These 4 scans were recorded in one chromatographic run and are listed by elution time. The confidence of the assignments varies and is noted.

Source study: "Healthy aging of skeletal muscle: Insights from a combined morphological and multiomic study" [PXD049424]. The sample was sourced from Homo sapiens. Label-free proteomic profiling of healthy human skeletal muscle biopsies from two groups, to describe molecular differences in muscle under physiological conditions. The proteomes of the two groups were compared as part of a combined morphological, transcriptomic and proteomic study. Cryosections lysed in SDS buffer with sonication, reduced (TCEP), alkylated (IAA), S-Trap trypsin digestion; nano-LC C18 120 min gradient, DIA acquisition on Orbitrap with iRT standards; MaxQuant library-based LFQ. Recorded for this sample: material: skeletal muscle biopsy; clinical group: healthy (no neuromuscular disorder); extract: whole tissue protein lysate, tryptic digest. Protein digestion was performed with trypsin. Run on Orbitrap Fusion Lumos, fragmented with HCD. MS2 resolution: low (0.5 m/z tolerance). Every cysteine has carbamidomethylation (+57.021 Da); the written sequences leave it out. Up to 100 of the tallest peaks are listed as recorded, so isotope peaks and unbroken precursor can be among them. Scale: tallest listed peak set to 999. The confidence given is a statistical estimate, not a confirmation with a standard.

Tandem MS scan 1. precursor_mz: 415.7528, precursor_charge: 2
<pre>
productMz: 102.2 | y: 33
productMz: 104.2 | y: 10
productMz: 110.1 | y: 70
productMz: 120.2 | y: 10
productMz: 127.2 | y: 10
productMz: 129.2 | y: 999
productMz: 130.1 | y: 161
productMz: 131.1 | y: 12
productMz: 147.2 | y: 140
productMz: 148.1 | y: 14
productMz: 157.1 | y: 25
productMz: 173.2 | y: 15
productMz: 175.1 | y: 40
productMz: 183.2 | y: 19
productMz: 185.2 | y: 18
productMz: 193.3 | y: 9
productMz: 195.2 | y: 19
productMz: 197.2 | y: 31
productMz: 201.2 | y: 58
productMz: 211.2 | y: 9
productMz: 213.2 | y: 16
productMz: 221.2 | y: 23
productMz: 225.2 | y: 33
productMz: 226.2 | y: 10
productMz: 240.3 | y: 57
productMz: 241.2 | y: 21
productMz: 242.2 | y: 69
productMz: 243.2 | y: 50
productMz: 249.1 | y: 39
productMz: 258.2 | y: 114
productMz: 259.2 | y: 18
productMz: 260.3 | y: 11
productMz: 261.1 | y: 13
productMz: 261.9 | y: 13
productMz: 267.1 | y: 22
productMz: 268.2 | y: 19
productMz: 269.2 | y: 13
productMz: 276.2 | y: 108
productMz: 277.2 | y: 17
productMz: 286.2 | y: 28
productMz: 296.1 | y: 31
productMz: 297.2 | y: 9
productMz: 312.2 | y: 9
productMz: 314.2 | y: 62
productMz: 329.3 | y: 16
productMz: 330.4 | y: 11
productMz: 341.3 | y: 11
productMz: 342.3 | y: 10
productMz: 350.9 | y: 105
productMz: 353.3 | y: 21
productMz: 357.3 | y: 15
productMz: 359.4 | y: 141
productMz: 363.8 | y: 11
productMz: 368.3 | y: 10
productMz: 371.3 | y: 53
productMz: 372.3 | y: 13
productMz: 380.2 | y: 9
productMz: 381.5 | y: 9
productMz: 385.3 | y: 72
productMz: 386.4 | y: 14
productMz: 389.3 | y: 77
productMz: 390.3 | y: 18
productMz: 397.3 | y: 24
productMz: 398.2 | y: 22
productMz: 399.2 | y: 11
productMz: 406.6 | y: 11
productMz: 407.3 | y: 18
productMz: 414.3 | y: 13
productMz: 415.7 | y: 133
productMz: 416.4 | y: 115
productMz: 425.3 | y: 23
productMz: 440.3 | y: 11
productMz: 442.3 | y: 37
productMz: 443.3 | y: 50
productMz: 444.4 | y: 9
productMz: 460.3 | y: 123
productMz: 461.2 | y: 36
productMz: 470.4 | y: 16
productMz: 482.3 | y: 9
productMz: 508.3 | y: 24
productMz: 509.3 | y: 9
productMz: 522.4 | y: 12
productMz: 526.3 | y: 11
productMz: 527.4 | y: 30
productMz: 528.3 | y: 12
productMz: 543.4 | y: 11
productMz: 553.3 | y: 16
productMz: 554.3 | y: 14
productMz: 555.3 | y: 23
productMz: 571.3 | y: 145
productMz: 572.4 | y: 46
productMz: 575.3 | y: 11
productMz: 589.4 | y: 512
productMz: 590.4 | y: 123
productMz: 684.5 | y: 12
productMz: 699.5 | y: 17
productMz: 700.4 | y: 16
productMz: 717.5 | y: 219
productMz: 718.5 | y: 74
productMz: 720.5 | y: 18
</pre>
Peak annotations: 147.2 y1, 276.2 y2, 389.3 y3, 460.3 y4, 589.4 y5, 717.5 y6, 359.4 y6++, 242.2 b2, 555.3 b5, 129.2 y1-H2O, 258.2 y2-H2O, 443.3 y4-NH3, 571.3 y5-H2O, 225.2 b2-NH3, 353.3 b3-H2O, 425.3 b4-NH3, 390.3 y3 13C, 444.4 y4-NH3 13C, 461.2 y4 13C, 590.4 y5 13C, 718.5 y6 13C
Best hit: LKEALEK (high, 90%)

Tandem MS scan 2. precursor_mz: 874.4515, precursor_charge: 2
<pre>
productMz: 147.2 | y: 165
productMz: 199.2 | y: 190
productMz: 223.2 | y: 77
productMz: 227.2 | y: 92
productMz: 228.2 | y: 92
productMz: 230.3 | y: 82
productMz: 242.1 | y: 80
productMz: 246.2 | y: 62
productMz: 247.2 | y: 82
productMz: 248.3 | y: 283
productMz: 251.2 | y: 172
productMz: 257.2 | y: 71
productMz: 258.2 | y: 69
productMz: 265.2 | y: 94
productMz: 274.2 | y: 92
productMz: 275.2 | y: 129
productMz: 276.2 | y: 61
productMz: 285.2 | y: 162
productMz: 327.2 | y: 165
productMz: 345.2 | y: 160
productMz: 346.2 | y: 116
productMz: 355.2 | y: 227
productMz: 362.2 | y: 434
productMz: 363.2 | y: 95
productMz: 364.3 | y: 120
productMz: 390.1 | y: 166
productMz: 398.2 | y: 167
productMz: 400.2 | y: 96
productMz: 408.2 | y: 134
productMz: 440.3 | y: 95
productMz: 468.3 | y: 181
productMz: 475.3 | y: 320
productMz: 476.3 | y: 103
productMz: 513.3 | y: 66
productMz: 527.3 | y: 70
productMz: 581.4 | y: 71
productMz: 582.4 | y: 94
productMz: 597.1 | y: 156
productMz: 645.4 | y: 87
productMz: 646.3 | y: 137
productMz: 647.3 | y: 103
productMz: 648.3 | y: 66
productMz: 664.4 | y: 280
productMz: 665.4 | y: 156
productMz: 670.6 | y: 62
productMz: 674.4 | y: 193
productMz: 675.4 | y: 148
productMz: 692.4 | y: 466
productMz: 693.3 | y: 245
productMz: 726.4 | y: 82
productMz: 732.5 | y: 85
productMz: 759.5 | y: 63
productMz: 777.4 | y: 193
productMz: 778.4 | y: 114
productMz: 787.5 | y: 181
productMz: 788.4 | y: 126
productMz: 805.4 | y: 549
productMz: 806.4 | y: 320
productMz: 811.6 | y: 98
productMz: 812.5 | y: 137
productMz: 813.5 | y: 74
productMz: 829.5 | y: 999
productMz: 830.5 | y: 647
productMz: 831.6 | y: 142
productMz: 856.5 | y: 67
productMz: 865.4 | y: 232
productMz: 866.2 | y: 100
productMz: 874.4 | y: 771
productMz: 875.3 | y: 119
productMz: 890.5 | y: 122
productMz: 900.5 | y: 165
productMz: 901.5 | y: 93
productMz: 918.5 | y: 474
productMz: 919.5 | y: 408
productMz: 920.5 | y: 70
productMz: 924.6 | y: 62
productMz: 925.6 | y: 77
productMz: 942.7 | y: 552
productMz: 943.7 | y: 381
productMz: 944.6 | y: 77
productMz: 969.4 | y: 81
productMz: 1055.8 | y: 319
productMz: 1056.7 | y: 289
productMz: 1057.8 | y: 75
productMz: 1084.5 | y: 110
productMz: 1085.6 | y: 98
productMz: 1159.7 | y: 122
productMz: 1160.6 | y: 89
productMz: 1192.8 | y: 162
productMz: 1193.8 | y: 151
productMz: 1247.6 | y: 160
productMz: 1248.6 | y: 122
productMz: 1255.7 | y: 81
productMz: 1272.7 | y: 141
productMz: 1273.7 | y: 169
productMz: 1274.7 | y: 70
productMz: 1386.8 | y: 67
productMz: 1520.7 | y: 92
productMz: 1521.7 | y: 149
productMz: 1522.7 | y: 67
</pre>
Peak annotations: 147.2 y1, 248.3 y2, 362.2 y3, 475.3 y4, 645.4 y6, 732.5 y7, 829.5 y8, 942.7 y9, 1055.8 y10, 1192.8 y11, 597.1 y11++, 670.6 y12++, 408.2 b3, 692.4 b5, 805.4 b6, 918.5 b7, 1159.7 b10, 1272.7 b11, 811.6 y8-H2O, 812.5 y8-NH3, 924.6 y9-H2O, 925.6 y9-NH3, 275.2 b2-H2O, 390.1 b3-H2O, 674.4 b5-H2O, 787.5 b6-H2O, 900.5 b7-H2O, 1084.5 b9-H2O, 265.2 a2, 527.3 a4, 664.4 a5, 777.4 a6, 363.2 y3 13C, 476.3 y4 13C, 693.3 b5 13C, 806.4 b6 13C, 813.5 y8-NH3 13C, 830.5 y8 13C, 901.5 b7-H2O 13C, 943.7 y9 13C, 1160.6 b10 13C, 1193.8 y11 13C
Best hit: EYDFHLLPSGIINTK with an M+1 precursor (moderate, 75%)

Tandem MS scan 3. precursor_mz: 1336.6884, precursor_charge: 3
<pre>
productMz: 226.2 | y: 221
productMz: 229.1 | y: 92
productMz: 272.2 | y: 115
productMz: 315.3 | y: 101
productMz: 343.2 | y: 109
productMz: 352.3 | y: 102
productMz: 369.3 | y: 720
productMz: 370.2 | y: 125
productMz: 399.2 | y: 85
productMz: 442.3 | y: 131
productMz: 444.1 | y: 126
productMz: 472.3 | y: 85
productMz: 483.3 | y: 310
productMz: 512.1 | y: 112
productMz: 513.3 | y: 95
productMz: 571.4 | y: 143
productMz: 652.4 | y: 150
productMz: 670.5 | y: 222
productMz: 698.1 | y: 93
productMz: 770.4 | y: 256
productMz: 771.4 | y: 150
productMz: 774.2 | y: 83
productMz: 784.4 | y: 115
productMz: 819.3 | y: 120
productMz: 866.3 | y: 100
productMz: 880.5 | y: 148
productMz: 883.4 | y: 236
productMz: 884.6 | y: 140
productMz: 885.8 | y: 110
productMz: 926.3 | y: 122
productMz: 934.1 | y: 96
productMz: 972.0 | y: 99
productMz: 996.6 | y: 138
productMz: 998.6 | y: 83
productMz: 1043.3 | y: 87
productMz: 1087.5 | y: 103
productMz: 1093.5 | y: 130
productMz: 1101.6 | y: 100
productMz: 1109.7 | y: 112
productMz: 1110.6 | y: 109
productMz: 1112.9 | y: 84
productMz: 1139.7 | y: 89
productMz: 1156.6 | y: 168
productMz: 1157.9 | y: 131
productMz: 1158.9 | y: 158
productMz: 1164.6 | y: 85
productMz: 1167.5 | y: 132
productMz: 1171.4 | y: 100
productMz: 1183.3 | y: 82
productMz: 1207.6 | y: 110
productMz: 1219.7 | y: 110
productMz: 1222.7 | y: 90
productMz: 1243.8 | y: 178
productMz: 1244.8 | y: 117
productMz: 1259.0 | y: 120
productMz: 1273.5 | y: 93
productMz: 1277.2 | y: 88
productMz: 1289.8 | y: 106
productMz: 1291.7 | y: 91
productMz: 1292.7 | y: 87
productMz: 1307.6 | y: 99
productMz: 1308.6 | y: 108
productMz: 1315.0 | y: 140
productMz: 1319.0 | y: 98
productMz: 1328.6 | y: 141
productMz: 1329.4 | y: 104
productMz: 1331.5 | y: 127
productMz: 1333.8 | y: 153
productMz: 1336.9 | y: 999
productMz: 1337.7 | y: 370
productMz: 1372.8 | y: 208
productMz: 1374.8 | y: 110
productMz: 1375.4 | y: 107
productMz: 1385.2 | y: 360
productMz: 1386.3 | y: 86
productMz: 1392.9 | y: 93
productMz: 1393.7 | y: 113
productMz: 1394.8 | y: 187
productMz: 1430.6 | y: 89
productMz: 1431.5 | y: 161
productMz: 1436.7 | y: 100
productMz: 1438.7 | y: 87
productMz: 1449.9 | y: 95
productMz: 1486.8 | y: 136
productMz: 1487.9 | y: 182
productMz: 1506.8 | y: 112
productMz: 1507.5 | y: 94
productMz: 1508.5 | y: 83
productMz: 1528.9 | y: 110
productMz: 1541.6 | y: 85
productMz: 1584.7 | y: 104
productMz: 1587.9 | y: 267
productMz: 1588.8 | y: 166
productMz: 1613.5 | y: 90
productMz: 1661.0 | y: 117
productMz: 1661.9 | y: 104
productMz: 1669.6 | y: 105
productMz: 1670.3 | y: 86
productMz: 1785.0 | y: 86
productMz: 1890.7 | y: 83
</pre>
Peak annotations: 272.2 y2, 369.3 y3, 483.3 y4, 770.4 y6, 883.4 y7, 996.6 y8, 1156.6 y9, 1243.8 y10, 1372.8 y11, 1486.8 y12, 1587.9 y13, 1139.7 y19++, 1259.0 y22++, 343.2 b4, 442.3 b5, 571.4 b6, 670.5 b7, 1394.8 b14, 698.1 b14++, 866.3 b18++, 1319.0 b26++, 352.3 y3-NH3, 226.2 b3-H2O, 315.3 a4, 652.4 b7-H2O or y5-NH3, 1222.7 b12-H2O or y33+++, 1670.3 b32++ or y30++, 370.2 y3 13C, 771.4 y6 13C, 1244.8 y10 13C
Best hit: ATAVVEVN(+0.98)VLDKPGPPAAFDITDVTNESCLLTWNPPR (very low, 35%); else ATAVVEVNVLDKPGPPAAFDITDVTNESCLLTWNPPR with an M+1 precursor (very low, 20%); else ATAVVEVNVLDKPGPPAAFDITDVTN(+0.98)ESCLLTWNPPR (very low, 5%)

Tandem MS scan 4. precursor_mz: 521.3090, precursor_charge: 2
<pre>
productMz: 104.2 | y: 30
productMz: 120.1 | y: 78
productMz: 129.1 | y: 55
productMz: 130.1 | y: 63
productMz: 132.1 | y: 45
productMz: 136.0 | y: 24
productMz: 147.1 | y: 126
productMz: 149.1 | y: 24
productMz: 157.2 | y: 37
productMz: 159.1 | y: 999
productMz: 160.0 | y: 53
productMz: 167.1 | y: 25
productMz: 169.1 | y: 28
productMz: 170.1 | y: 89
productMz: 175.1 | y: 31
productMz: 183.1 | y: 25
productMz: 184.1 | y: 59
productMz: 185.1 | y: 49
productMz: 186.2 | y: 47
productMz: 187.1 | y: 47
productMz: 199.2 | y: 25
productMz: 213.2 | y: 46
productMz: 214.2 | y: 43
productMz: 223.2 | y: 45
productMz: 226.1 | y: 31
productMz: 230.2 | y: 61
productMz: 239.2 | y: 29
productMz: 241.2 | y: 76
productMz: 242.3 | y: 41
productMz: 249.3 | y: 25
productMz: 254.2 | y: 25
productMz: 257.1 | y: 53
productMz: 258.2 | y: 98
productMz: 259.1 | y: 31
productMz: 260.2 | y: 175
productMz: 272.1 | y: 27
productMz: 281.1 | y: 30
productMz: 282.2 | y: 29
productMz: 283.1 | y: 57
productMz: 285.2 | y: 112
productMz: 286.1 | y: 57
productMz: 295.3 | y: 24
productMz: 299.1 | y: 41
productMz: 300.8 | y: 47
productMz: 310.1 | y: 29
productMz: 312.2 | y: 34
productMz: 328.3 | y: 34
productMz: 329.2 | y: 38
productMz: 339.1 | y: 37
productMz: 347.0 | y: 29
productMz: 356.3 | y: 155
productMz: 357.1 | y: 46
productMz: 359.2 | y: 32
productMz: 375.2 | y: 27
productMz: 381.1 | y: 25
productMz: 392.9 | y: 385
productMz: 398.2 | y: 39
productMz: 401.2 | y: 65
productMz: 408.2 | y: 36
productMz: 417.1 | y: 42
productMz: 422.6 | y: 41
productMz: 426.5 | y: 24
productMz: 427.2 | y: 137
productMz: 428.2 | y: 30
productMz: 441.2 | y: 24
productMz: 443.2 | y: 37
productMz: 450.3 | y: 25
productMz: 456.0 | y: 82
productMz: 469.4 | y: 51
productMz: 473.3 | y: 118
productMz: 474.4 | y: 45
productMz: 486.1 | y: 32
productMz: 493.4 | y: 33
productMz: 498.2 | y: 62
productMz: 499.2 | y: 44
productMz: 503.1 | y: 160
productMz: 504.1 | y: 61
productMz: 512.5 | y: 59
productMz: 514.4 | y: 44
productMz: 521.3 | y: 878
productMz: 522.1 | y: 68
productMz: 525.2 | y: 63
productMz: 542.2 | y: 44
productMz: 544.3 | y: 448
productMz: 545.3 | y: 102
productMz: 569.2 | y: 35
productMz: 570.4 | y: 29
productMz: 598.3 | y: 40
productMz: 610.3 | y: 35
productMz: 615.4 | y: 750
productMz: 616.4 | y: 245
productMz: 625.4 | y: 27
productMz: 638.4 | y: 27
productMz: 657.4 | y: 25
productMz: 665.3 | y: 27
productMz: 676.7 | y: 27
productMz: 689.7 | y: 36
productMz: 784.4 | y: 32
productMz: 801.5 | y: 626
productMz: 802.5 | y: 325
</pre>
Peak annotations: 147.1 y1, 260.2 y2, 473.3 y4, 544.3 y5, 615.4 y6, 801.5 y7, 241.2 b2, 427.2 b3, 498.2 b4, 129.1 y1-H2O, 130.1 y1-NH3, 223.2 b2-H2O, 665.3 b6-H2O, 213.2 a2, 159.1 W immonium, 428.2 b3 13C, 474.4 y4 13C, 545.3 y5 13C, 616.4 y6 13C, 802.5 y7 13C
Best hit: (+27.99)-LVWAANVLK (high, 85%)